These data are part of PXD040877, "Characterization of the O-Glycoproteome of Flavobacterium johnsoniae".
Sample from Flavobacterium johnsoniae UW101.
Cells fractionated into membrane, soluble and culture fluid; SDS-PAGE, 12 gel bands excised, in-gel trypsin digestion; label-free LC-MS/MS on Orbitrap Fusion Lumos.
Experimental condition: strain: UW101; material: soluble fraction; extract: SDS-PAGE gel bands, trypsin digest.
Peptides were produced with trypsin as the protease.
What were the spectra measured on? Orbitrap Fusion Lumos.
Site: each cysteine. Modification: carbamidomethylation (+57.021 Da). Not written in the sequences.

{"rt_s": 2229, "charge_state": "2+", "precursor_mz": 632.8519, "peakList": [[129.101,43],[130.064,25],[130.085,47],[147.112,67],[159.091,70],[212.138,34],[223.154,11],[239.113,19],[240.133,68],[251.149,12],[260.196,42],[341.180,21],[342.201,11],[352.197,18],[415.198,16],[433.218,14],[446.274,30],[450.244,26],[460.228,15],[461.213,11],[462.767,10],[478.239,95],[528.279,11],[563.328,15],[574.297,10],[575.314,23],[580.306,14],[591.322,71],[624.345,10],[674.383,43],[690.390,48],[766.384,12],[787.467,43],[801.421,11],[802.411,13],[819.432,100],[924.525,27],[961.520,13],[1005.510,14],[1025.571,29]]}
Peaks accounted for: 129.101 (y1-H2O) | 130.085 (y1-NH3) | 147.112 (y1) | 159.091 (immonium W) | 212.138 (a2) | 223.154 (internal-HI-CO) | 239.113 (internal-TH) | 240.133 (b2) | 251.149 (internal-HI) | 260.196 (y2) | 341.180 (b3) | 342.201 (internal-IVE) | 352.197 (internal-THI) | 415.198 (internal-VEW) | 446.274 (y3) | 450.244 (a4) | 460.228 (b4-H2O) | 461.213 (b4-NH3) | 462.767 (y7(2+)) | 478.239 (b4) | 528.279 (internal-IVEW) | 563.328 (a5) | 574.297 (b5-NH3) | 575.314 (y4) | 591.322 (b5) | 624.345 (precursor-NH3(2+)) | 674.383 (y5) | 690.390 (b6) | 787.467 (y6) | 801.421 (b7-H2O) | 802.411 (b7-NH3) | 819.432 (b7) | 924.525 (y7) | 1005.510 (b8) | 1025.571 (y8)
Likeliest peptide: [Delta:H(2)C(2)]-VNTHIVEWLK
Reliability: 90%
Also possible: none close
Modified residues: an acetaldehyde adduct on the N-terminus | Precursor error: -6.6 ppm | Bonds covered: 8 of 9 | From protein: NH(3)-dependent NAD(+) synthetase (Fjoh_1792, A5FJ01) | Neutral mass: 1263.689 Da | Order taken from the database: V1-N2